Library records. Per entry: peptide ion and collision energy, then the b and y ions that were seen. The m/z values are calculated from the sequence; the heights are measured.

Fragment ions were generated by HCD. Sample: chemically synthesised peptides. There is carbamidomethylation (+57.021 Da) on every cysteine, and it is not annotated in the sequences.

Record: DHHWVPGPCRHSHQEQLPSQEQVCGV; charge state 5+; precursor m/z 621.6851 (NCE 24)
118.086: 31% = y1+
175.108: 78% = y2+
253.093: 57% = b2+
335.138: 100% = y3+
390.152: 21% = b3+
663.628: 88% = b16+++
675.300: 22% = b5+
701.322: 89% = b17+++
762.684: 31% = b19+++
805.370: 48% = b20+++
848.384: 60% = b21+++
863.397: 17% = y15++
891.070: 20% = b22+++
926.427: 26% = b8+
994.938: 17% = b16++
996.444: 15% = b25+++
1051.480: 32% = b17++

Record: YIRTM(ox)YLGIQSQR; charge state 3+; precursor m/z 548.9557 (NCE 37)
175.119: 23% = y1+
217.132: 2% = b3++
267.655: 1% = b4++
277.155: 3% = b2+
303.178: 6% = y2+
341.173: 10% = b5++
390.210: 20% = y3+
422.705: 2% = b6++
433.256: 8% = b3+
518.268: 45% = y4+
534.303: 3% = b4+
631.352: 11% = y5+
681.339: 31% = b5+
684.856: 4% = y11++
688.374: 100% = y6+
741.398: 3% = y12++
801.458: 9% = y7+
844.402: 24% = b6+
957.486: 3% = b7+
964.521: 3% = y8+
1014.508: 15% = b8+

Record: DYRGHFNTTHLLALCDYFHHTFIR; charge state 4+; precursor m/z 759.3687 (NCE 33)
175.119: 40% = y1+
337.193: 17% = y5++
405.722: 51% = y6++
435.271: 13% = y3+
445.699: 20% = b7++
536.319: 49% = y4+
560.788: 33% = y8++
615.276: 91% = b10++
629.279: 28% = b5+
648.330: 34% = y15+++
671.818: 58% = b11++
673.378: 100% = y5+
698.317: 26% = y10++
728.360: 41% = b12++
753.709: 18% = y18+++
763.879: 41% = b13++
790.377: 68% = y12++
810.437: 61% = y6+
820.421: 23% = b14++
846.919: 92% = y13++
900.436: 19% = b15++
903.461: 50% = y14++
957.505: 24% = y7+
957.949: 58% = b16++
971.991: 24% = y15++
1022.515: 17% = y16++
1039.481: 19% = b17++
1092.486: 31% = b9+

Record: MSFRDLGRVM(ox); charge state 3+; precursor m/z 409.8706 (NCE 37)
166.053: 52% = y1+
219.080: 8% = b2+
265.122: 19% = y2+
296.168: 9% = y5++
404.195: 2% = b7++
421.223: 4% = y3+
478.244: 57% = y4+
482.245: 3% = b8++
505.266: 30% = y8++
548.782: 100% = y9++
591.328: 34% = y5+
637.276: 5% = b5+
706.355: 23% = y6+

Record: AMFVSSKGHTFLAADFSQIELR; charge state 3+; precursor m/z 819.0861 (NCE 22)
175.119: 25% = y1+
203.085: 29% = b2+
288.203: 23% = y2+
350.153: 30% = b3+
597.292: 26% = b11++
653.834: 44% = b12++
658.388: 20% = y5+
689.353: 51% = b13++
724.871: 42% = b14++
745.420: 39% = y6+
782.385: 100% = b15++
855.919: 21% = b16++
892.489: 36% = y7+
1004.018: 51% = y18++
1007.516: 78% = y8+
1078.553: 84% = y9+
1127.087: 57% = y20++
1149.590: 60% = y10+
1262.674: 43% = y11+

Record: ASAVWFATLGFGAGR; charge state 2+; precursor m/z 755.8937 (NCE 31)
159.076: 4% = b2+
175.119: 8% = y1+
230.114: 25% = b3+
232.140: 7% = y2+
303.178: 5% = y3+
329.182: 35% = b4+
360.199: 16% = y4+
507.267: 15% = y5+
515.261: 21% = b5+
564.289: 69% = y6+
591.806: 2% = y11++
662.330: 8% = b6+
677.373: 27% = y7+
733.367: 4% = b7+
778.421: 54% = y8+
834.414: 2% = b8+
849.458: 88% = y9+
996.526: 100% = y10+
1182.605: 93% = y11+
1281.674: 6% = y12+
1352.711: 1% = y13+

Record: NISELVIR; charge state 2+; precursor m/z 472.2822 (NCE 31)
175.119: 5% = y1+
228.134: 10% = b2+
288.203: 3% = y2+
315.166: 1% = b3+
387.271: 5% = y3+
444.209: 1% = b4+
500.355: 10% = y4+
629.398: 10% = y5+
716.430: 100% = y6+
829.514: 2% = y7+

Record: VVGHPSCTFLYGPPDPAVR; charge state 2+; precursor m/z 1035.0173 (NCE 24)
175.119: 11% = y1+
393.224: 65% = b4+
442.277: 100% = y4+
490.277: 4% = b5+
737.340: 3% = b7+
751.410: 19% = y7+
808.431: 27% = y8+
838.909: 14% = y15++
898.427: 6% = b17++
907.438: 10% = y16++
935.949: 28% = y17++
971.495: 11% = y9+
985.456: 9% = b9+
985.483: 9% = y18++
1084.579: 6% = y10+
1098.540: 8% = b10+
1231.647: 4% = y11+
1261.603: 13% = b11+
1318.625: 12% = b12+
1332.695: 5% = y12+
1492.725: 3% = y13+
1579.757: 4% = y14+
1627.757: 31% = b15+
1676.810: 60% = y15+

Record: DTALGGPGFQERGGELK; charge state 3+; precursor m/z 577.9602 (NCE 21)
147.113: 1% = y1+
217.082: 9% = b2+
260.197: 1% = y2+
288.119: 17% = b3+
401.203: 11% = b4+
458.225: 3% = b5+
515.246: 2% = b6+
609.317: 11% = y11++
637.828: 15% = y12++
666.339: 100% = y13++
722.881: 32% = y14++
758.399: 23% = y15++

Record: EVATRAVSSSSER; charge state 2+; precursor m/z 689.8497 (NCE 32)
175.119: 90% = y1+
229.118: 12% = b2+
557.304: 11% = b5+
575.794: 9% = y11++
625.328: 100% = y12++
652.290: 40% = y6+
751.358: 12% = y7+
822.395: 37% = y8+
901.474: 8% = b9+
1204.580: 67% = b12+

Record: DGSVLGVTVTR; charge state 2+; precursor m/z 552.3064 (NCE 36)
173.056: 9% = b2+
175.119: 11% = y1+
260.088: 23% = b3+
276.167: 4% = y2+
359.156: 5% = b4+
375.235: 4% = y3+
472.240: 1% = b5+
476.283: 19% = y4+
575.351: 12% = y5+
632.373: 100% = y6+
745.457: 82% = y7+
844.525: 9% = y8+
931.557: 2% = y9+
988.579: 1% = y10+

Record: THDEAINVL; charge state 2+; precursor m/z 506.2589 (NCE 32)
132.102: 20% = y1+
231.170: 14% = y2+
239.114: 20% = b2+
277.614: 1% = b5++
334.156: 2% = b6++
345.213: 1% = y3+
354.141: 11% = b3+
391.177: 1% = b7++
440.712: 3% = b8++
483.183: 19% = b4+
554.221: 100% = b5+
667.305: 56% = b6+
781.348: 72% = b7+
880.416: 8% = b8+

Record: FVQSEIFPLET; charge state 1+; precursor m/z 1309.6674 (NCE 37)
120.066: 3% = y1+
247.144: 68% = b2+
249.108: 9% = y2+
362.192: 6% = y3+
375.203: 100% = b3+
459.245: 60% = y4+
462.235: 25% = b4+
591.277: 24% = b5+
606.313: 22% = y5+
704.361: 4% = b6+